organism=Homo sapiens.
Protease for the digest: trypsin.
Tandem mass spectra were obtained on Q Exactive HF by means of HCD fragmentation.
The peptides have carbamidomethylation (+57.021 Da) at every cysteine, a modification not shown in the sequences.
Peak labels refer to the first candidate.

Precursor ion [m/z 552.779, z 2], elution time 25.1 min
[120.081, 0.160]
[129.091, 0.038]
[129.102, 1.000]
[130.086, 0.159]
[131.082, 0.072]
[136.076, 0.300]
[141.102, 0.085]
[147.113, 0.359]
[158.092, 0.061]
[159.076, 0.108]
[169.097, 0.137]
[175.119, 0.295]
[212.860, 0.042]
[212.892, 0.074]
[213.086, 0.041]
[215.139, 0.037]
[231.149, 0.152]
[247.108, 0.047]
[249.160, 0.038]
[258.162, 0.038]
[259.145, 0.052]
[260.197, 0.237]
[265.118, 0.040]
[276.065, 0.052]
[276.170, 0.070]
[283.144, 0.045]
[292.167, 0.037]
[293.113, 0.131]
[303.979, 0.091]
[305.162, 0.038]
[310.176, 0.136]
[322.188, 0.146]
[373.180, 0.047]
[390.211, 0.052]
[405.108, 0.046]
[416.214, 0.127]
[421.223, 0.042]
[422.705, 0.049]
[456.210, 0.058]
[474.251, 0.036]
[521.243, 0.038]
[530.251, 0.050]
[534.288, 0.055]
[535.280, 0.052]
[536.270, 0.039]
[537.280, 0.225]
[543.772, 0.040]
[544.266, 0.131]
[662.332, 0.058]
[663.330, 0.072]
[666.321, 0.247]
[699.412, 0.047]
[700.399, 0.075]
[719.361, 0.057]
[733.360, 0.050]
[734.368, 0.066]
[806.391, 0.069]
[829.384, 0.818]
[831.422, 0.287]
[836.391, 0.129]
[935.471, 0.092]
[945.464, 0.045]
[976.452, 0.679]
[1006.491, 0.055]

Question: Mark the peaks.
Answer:
175.119: y1
390.211: y3
537.280: y4
666.321: y5
829.384: y6
976.452: y7
276.170: b2
158.092: y1-NH3
373.180: y3-NH3
258.162: b2-H2O
259.145: b2-NH3
421.223: b3-H2O
543.772: precursor-H2O²⁺
544.266: precursor-NH3²⁺
120.081: Imm-F
136.076: Imm-Y

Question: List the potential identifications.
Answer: KFYEFSQR
Posterior probability: 99%

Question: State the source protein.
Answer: CYFIP-related Rac1 interactor B (CYRIB, Q9NUQ9), residues 92 to 99.